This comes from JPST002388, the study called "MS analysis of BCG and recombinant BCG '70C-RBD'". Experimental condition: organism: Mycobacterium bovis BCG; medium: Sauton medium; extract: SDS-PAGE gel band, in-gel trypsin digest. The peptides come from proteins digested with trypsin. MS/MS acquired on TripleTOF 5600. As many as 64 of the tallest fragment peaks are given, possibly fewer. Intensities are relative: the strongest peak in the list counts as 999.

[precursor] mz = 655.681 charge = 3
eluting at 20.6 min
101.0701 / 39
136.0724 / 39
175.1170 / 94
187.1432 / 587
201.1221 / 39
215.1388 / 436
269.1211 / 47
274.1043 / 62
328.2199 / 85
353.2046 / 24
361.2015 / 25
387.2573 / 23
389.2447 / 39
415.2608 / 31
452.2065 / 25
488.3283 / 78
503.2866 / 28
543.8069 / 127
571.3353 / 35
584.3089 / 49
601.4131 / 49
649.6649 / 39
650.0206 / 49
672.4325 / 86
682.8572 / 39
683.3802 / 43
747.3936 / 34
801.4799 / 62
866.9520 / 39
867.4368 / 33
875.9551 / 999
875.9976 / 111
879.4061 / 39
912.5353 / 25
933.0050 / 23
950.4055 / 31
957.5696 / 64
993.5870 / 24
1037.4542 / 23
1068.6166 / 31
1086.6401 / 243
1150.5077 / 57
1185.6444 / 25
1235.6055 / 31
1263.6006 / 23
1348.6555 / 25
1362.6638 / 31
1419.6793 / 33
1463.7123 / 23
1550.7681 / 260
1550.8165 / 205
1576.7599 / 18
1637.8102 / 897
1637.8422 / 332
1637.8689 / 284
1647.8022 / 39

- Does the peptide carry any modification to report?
  None to report.

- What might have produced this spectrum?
  1. TLLSGEYDEREALVTIR [0.99]

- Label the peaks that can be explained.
  y1 (175.1170), a2 (187.1432), internal LS (201.1221), b2 (215.1388), internal SGE (274.1043), b3 (328.2199), a4 (387.2573), y3 (389.2447), b4 (415.2608), y4 (488.3283), y9++ (543.8069), y5 (601.4131), prec-H2O+++ (649.6649), y6 (672.4325), y11++ (682.8572), y12++ (747.3936), y7 (801.4799), y15-H2O++ (866.9520), y15-NH3++ (867.4368), y15++ (875.9551), b8 (879.4061), y8 (957.5696), y9-H2O (1068.6166), y9 (1086.6401), y13 (1550.7681), b14 (1576.7599), y14 (1637.8102)

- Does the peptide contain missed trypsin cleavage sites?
  The count is 1, after R10.

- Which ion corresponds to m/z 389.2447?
  m/z 389.2447: y3, the last 3 residues (TIR), charge 1+.